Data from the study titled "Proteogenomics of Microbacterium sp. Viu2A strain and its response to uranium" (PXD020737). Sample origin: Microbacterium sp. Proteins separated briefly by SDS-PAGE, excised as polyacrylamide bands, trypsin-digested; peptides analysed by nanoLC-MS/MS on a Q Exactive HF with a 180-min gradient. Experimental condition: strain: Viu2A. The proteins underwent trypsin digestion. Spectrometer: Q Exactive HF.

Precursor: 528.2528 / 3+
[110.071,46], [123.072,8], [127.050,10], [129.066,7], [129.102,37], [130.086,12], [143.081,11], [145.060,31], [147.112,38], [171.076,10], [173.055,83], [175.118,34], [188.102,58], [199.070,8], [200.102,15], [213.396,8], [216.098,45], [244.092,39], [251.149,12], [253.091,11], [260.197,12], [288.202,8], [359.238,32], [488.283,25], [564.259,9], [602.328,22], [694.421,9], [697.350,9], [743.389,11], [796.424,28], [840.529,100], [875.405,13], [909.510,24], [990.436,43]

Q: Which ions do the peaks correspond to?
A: 110.071 [imm H], 129.066 [internal GA], 145.060 [a2], 173.055 [b2], 175.118 [y1], 216.098 [a3], 244.092 [b3], 251.149 [internal IH], 253.091 [internal HD], 288.202 [y2], 359.238 [y3], 488.283 [y4], 564.259 [y10^2], 602.328 [y5], 697.350 [y13-NH3^2], 875.405 [y8], 990.436 [y9]

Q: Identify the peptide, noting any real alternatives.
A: {"DGAVIHDGDTNEAIR": "firm, 99%"}

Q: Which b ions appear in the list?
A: b2 and b3.